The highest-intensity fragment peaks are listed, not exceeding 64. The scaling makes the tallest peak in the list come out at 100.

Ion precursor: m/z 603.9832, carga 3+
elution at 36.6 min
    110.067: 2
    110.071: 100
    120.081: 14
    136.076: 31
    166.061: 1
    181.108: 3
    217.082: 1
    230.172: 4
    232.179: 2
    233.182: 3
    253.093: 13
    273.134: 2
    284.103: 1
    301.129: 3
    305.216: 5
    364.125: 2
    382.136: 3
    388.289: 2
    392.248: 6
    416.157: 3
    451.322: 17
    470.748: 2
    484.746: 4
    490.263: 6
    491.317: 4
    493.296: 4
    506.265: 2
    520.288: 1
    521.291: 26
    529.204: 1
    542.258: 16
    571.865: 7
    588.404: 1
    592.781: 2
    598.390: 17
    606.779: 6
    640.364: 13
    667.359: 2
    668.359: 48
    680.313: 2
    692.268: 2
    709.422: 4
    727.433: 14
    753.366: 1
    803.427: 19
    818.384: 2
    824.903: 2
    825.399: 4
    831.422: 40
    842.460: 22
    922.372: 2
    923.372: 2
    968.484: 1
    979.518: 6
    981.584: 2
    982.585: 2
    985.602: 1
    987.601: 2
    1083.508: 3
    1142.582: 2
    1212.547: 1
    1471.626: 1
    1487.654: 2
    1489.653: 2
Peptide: [TMTpro]-SEFYHDEFK[TMTpro], near certain
Calculated monoisotopic mass: 1808.9230 Da | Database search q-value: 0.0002 | Source protein: Gigaxonin (GAN, Q9H2C0) | Protein positions: 492-500 | Order not shown by the fragments: none
Fragment ions: 110.071 Imm-H, 120.081 Imm-F, 136.076 Imm-Y, 253.093 HD internal, 273.134 YH-CO internal, 301.129 YH internal, 305.216 tag ion, 364.125 HDE-H2O internal, 382.136 HDE internal, 392.248 b1, 416.157 YHD internal, 451.322 y1, 484.746 b5^2+, 490.263 y5^2+, 493.296 a2, 521.291 b2, 529.204 HDEF internal, 542.258 b6^2+, 598.390 y2, 606.779 b7^2+, 640.364 a3, 668.359 b3, 680.313 b8^2+, 709.422 y3-H2O, 727.433 y3, 803.427 a4, 831.422 b4, 842.460 y4, 968.484 b5, 979.518 y5, 1083.508 b6, 1142.582 y6, 1212.547 b7

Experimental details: Organism of origin: Homo sapiens. Experimental condition: material: cells. Proteolysis was carried out with trypsin. The data were collected using HCD fragmentation.